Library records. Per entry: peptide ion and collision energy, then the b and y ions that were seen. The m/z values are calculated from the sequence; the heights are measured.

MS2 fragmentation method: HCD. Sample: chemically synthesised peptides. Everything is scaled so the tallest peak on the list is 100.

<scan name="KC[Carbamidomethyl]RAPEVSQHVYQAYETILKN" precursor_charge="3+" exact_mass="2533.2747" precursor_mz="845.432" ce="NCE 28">
<productMz>133.061 261.156 374.240 445.234 487.324 528.766 588.372 597.296 646.830 728.362 739.886 742.366 792.391 827.910 841.435 880.477 909.441 951.515 973.963 1024.486 1045.531 1056.526 1079.573 1081.028 1137.570 1242.636 1341.705</productMz>
<height>13.6 72.7 27.3 4.5 4.5 9.1 9.1 90.9 100.0 36.3 9.1 9.1 40.9 63.6 9.1 9.1 36.3 13.6 45.4 72.7 9.1 22.7 9.1 72.7 77.2 27.3 4.5</height>
<label>"y1" "y2" "y3" "b3" "y4" "b9++" "y5" "b10++" "b11++" "b12++" "y12++" "b6" "b13++" "b14++" "b7" "y7" "b15++" "y8" "b16++" "b17++" "y18++" "b9" "y9" "b18++" "b19++" "y10" "y11"</label>
</scan>

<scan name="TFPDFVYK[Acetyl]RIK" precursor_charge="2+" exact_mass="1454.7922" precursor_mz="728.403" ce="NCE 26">
<productMz>147.113 249.123 416.298 498.305 555.819 586.404 604.345 677.880 749.467 848.535 995.604 1110.631 1207.683</productMz>
<height>1.0 6.0 2.0 6.0 1.0 2.0 100.0 5.0 6.0 3.0 4.0 2.0 18.0</height>
<label>"y1" "b2" "y3" "y7++" "y8++" "y4" "y9++" "y10++" "y5" "y6" "y7" "y8" "y9"</label>
</scan>

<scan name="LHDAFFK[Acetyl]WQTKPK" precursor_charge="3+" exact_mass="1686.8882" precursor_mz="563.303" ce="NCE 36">
<productMz>147.113 219.111 244.166 251.150 366.177 372.261 394.227 437.214 473.308 479.279 552.814 584.283 601.367 626.348 661.866 719.380 731.351 787.446 787.909 901.457 957.552 1087.536 1104.620</productMz>
<height>13.0 2.0 100.0 61.0 33.0 21.0 3.0 36.0 33.0 9.0 4.0 43.0 36.0 4.0 3.0 6.0 41.0 61.0 3.0 23.0 14.0 3.0 8.0</height>
<label>"y1" "b4++" "y2" "b2" "b3" "y3" "y6++" "b4" "y4" "y7++" "y8++" "b5" "y5" "y9++" "y10++" "y11++" "b6" "y6" "y12++" "b7" "y7" "b8" "y8"</label>
</scan>

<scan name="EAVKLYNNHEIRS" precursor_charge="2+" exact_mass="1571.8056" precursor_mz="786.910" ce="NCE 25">
<productMz>201.087 262.151 300.155 375.235 428.250 504.278 541.334 573.289 637.336 641.337 686.870 704.398 722.389 734.389 755.379 869.422 1032.486 1069.542 1145.570 1198.585 1273.665 1311.669</productMz>
<height>32.0 17.0 25.0 40.0 19.0 13.0 43.0 8.0 75.0 19.0 46.0 13.0 15.0 25.0 18.0 42.0 100.0 7.0 79.0 13.0 20.0 4.0</height>
<label>"b2" "y2" "b3" "y3" "b4" "y4" "b5" "y9++" "y10++" "y5" "y11++" "b6" "y12++" "b12++" "y6" "y7" "y8" "b9" "y9" "b10" "y10" "b11"</label>
</scan>

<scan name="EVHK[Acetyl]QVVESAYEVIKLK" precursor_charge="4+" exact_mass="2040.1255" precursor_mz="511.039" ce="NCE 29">
<productMz>147.113 229.118 260.197 332.674 382.208 388.292 446.779 482.297 501.376 525.813 536.283 590.335 600.444 639.869 664.341 729.487 763.410 892.550 963.587 1050.619</productMz>
<height>35.0 29.0 28.0 20.0 11.0 26.0 44.0 23.0 42.0 68.0 8.0 100.0 45.0 65.0 52.0 56.0 65.0 40.0 8.0 29.0</height>
<label>"y1" "b2" "y2" "b5++" "b6++" "y3" "y7++" "y8++" "y4" "y9++" "b4" "y10++" "y5" "y11++" "b5" "y6" "b6" "y7" "y8" "y9"</label>
</scan>

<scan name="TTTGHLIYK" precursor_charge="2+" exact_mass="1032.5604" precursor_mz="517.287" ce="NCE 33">
<productMz>147.113 203.103 306.161 310.176 337.205 365.716 416.240 423.260 466.764 498.231 536.344 611.315 673.403 724.399 730.425 831.472 887.462 932.520</productMz>
<height>44.0 44.0 2.0 56.0 13.0 11.0 39.0 20.0 29.0 13.0 22.0 30.0 16.0 19.0 48.0 100.0 5.0 13.0</height>
<label>"y1" "b2" "b6++" "y2" "y5++" "y6++" "y7++" "y3" "y8++" "b5" "y4" "b6" "y5" "b7" "y6" "y7" "b8" "y8"</label>
</scan>

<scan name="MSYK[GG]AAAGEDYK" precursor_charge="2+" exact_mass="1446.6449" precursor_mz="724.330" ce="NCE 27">
<productMz>147.113 219.080 310.176 382.143 425.203 533.762 554.246 611.267 615.293 624.281 658.810 682.304 695.318 753.341 766.355 824.378 837.392 894.414 1023.456 1066.516 1138.483 1229.580 1301.547 1316.612</productMz>
<height>8.0 9.0 36.0 3.0 11.0 18.0 3.0 34.0 73.0 26.0 25.0 40.0 19.0 59.0 15.0 100.0 16.0 2.0 4.0 30.0 12.0 11.0 4.0 8.0</height>
<label>"y1" "b2" "y2" "b3" "y3" "y9++" "y4" "y5" "y10++" "b4" "y11++" "y6" "b5" "y7" "b6" "y8" "b7" "b8" "b9" "y9" "b10" "y10" "b11" "y11"</label>
</scan>

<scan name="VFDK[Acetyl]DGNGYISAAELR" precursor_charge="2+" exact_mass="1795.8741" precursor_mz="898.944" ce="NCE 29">
<productMz>175.119 247.144 288.203 362.171 417.246 488.283 532.277 559.320 646.352 704.325 718.362 759.436 818.368 875.389 922.499 979.521 1038.453 1093.564 1150.585 1265.612 1435.718 1550.745</productMz>
<height>17.0 21.0 36.0 10.0 22.0 30.0 11.0 26.0 100.0 2.0 4.0 56.0 6.0 6.0 25.0 65.0 2.0 21.0 62.0 65.0 9.0 15.0</height>
<label>"y1" "b2" "y2" "b3" "y3" "y4" "b4" "y5" "y6" "b6" "y13++" "y7" "b7" "b8" "y8" "y9" "b9" "y10" "y11" "y12" "y13" "y14"</label>
</scan>

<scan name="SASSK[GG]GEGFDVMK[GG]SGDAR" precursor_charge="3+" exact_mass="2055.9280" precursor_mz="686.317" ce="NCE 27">
<productMz>159.076 175.119 246.108 246.156 361.183 374.191 418.204 439.711 489.245 505.237 540.733 546.759 575.278 590.267 632.300 648.804 741.836 747.374 776.857 862.905 878.415 906.421 949.937 965.432 1080.459 1092.510 1179.528 1310.568</productMz>
<height>36.0 19.0 12.0 81.0 10.0 36.0 27.0 44.0 20.0 100.0 14.0 10.0 9.0 11.0 27.0 14.0 52.0 85.0 20.0 26.0 82.0 50.0 56.0 11.0 30.0 17.0 27.0 12.0</height>
<label>"b2" "y1" "b3" "y2" "y3" "y6++" "y4" "y7++" "y8++" "y5" "b10++" "y9++" "b5" "b11++" "b6" "y11++" "y13++" "y6" "b13++" "y14++" "y7" "y15++" "y16++" "b9" "b10" "y9" "b11" "b12"</label>
</scan>

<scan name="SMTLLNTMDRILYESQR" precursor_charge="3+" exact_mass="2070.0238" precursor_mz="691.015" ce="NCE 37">
<productMz>175.119 219.080 320.127 390.210 519.252 532.796 682.315 706.354 763.375 795.400 819.917 876.459 908.484 926.983</productMz>
<height>38.0 25.0 21.0 30.0 5.0 46.0 22.0 17.0 55.0 17.0 100.0 46.0 7.0 99.0</height>
<label>"y1" "b2" "b3" "y3" "y4" "y8++" "y5" "y11++" "y12++" "y6" "y13++" "y14++" "y7" "y15++"</label>
</scan>

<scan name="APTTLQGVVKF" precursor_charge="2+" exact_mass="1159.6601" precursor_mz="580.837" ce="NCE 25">
<productMz>166.086 169.097 270.145 294.181 371.193 393.250 395.745 484.277 492.318 496.792 498.298 545.319 549.340 612.335 669.357 677.398 768.425 790.482 867.493 891.530 992.578 995.588 1089.630</productMz>
<height>9.0 21.0 12.0 42.0 6.0 14.0 2.0 9.0 2.0 7.0 7.0 100.0 21.0 11.0 4.0 22.0 20.0 20.0 43.0 30.0 45.0 4.0 4.0</height>
<label>"y1" "b2" "b3" "y2" "b4" "y3" "y7++" "b5" "y4" "y9++" "b10++" "y10++" "y5" "b6" "b7" "y6" "b8" "y7" "b9" "y8" "y9" "b10" "y10"</label>
</scan>

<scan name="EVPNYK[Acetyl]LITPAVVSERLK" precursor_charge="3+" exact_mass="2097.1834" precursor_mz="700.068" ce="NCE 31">
<productMz>147.113 229.118 260.197 316.690 366.224 415.758 416.298 451.277 499.803 545.341 550.327 606.869 632.373 663.411 731.441 748.464 829.996 830.509 887.017 901.547 935.543 998.599 1099.647 1212.731 1325.815 1495.921</productMz>
<height>7.1 13.1 2.0 2.0 9.1 12.1 3.0 2.0 85.8 5.0 28.3 8.1 59.6 13.1 64.6 21.2 21.2 41.4 8.1 21.2 59.6 100.0 44.4 24.2 16.2 2.0</height>
<label>"y1" "b2" "y2" "y5++" "y6++" "y7++" "y3" "y8++" "y9++" "y4" "y10++" "y11++" "y5" "y12++" "y6" "y13++" "y14++" "y7" "y15++" "y8" "y16++" "y9" "y10" "y11" "y12" "y13"</label>
</scan>

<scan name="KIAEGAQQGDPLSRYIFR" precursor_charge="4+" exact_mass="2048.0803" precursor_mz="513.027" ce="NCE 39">
<productMz>175.119 242.186 313.223 322.187 351.206 421.238 435.271 442.266 477.780 499.287 526.306 570.325 583.819 598.335 612.330 676.359 698.383</productMz>
<height>10.0 1.0 2.0 2.0 3.0 5.0 1.0 2.0 5.0 10.0 100.0 9.0 2.0 3.0 12.0 10.0 3.0</height>
<label>"y1" "b2" "b3" "y2" "y8+++" "y6++" "y3" "b4" "y7++" "b5" "y8++" "b6" "y9++" "y4" "y10++" "y11++" "b7"</label>
</scan>

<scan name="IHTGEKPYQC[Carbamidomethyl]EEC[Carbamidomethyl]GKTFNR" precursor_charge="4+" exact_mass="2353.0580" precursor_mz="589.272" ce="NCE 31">
<productMz>175.119 251.150 333.190 352.198 361.701 436.230 441.716 506.237 537.278 538.262 563.577 563.905 570.759 606.275 606.603 650.774 668.296 672.306 701.979 714.803 722.394 736.827 747.665 796.335 844.861 845.353 882.425 908.909 909.401 973.430 1001.941 1011.468 1300.541</productMz>
<height>6.0 47.0 2.0 4.0 2.0 7.0 12.0 4.0 22.0 7.0 9.0 6.0 4.0 10.0 9.0 11.0 19.0 3.0 100.0 9.0 7.0 2.0 5.0 8.0 43.0 32.0 6.0 3.0 2.0 2.0 3.0 3.0 2.0</height>
<label>"y1" "b2" "y5++" "b3" "y6++" "y3" "y7++" "y8++" "y4" "b5" "y13+++" "b14+++" "y9++" "y14+++" "b15+++" "y10++" "y16+++" "b11++" "y17+++" "y11++" "y6" "b12++" "y18+++" "y12++" "y13++" "b14++" "y7" "y14++" "b15++" "y15++" "y16++" "y8" "y10"</label>
</scan>